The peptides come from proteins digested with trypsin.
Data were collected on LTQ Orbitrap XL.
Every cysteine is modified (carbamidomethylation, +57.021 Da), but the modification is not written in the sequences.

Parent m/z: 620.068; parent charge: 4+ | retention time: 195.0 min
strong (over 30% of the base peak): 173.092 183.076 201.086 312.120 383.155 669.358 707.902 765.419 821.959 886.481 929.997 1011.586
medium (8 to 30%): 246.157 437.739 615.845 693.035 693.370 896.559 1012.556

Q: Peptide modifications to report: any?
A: None to report.

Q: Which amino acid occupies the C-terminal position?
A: R = arginine.

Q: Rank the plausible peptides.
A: EAEAAFSELDALKLDTERLEAR
Reliability: confident

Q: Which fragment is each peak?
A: 173.09 = a(2), 183.08 = b(2)-18, 201.09 = b(2), 246.16 = y(2), 312.12 = b(3)-18, 383.16 = b(4)-18, 437.74 = y(7)^2, 615.85 = y(10)^2, 669.36 = y(17)^3, 693.04 = y(18)^3, 693.37 = y(18)^3 isotope, 707.90 = y(12)^2, 765.42 = y(13)^2, 821.96 = y(14)^2, 886.48 = y(15)^2, 930.00 = y(16)^2

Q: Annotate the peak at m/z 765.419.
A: At m/z 765.419 the ion is y(13)^2, which denotes the last 13 residues (DALKLDTERLEAR), charge 2+.

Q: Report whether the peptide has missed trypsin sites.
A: Cleavage was missed after K13 and R18, for a total of 2.